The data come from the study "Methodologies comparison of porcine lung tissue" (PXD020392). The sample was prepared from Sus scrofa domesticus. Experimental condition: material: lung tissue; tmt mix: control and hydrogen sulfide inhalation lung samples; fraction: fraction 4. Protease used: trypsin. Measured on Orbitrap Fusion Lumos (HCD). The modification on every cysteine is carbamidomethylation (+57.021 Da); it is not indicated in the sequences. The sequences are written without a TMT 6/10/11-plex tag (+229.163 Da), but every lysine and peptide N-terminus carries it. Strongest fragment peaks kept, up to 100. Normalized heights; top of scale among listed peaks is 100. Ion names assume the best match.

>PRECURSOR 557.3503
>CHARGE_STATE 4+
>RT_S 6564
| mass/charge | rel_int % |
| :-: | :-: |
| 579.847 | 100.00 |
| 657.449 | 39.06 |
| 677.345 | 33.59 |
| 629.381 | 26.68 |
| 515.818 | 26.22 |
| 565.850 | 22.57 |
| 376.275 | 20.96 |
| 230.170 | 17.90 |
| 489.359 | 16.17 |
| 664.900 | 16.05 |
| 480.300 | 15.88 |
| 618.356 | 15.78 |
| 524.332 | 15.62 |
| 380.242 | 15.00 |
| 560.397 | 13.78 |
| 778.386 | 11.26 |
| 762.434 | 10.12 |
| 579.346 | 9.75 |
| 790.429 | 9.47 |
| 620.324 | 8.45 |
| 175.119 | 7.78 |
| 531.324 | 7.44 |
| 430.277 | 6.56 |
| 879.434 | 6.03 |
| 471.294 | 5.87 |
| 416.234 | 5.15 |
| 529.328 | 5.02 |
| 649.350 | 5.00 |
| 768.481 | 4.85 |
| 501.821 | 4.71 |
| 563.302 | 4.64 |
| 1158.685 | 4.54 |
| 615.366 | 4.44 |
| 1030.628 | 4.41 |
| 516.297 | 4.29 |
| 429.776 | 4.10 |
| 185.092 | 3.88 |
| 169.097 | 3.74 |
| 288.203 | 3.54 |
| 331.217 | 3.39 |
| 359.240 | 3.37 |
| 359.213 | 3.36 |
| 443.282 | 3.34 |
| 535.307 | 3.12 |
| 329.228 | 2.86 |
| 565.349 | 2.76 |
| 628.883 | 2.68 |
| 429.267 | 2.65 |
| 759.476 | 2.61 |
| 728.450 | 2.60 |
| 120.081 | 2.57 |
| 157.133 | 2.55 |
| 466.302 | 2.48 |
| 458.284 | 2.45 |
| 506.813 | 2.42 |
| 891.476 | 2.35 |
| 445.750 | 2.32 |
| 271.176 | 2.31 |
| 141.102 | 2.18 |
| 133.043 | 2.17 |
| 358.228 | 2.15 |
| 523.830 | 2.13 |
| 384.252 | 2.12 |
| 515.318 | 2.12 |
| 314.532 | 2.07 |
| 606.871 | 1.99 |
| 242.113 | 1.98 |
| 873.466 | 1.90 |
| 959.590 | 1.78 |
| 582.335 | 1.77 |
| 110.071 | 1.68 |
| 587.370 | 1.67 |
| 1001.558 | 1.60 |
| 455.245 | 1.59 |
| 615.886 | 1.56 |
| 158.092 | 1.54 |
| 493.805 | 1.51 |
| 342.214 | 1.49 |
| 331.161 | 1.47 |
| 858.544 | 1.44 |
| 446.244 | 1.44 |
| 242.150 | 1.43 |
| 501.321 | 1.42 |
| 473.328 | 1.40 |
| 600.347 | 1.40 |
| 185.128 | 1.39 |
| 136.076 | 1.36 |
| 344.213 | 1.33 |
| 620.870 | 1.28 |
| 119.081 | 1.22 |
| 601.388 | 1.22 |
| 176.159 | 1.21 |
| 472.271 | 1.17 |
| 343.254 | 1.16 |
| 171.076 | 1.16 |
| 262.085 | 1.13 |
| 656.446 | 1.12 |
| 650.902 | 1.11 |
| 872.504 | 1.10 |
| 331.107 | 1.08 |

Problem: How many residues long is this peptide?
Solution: It contains 15 residues.

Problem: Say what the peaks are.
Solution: [(376.275, "y1"), (489.359, "y2"), (560.397, "y3"), (657.449, "y4"), (329.228, "y4 2+"), (759.476, "b3"), (380.242, "b3 2+"), (858.544, "b4"), (429.776, "b4 2+"), (959.590, "b5"), (480.300, "b5 2+"), (1030.628, "b6"), (515.818, "b6 2+"), (1158.685, "b7"), (579.847, "b7 2+"), (629.381, "b8 2+"), (664.900, "b9 2+"), (768.481, "y5-NH3"), (471.294, "b5-H2O 2+"), (506.813, "b6-H2O 2+"), (620.870, "b8-NH3 2+"), (141.102, "int PA-CO"), (157.133, "int AL-CO"), (169.097, "int PA"), (185.128, "int AL"), (242.150, "int LQ"), (230.170, "intact tag")]

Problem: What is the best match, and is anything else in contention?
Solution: KGDVTAQVALQPALK (very high)
Likely also present: EGFGGLTCSTAAIR (3+, m/z 556.96): y1 175.119, y2 288.203, y3 359.240, b2 416.234, y4 430.277, y5 531.324, b3 563.302, y6 618.356, b4 620.324, b5 677.345, y7 778.386, b6 790.429, y8 879.434, b7 891.476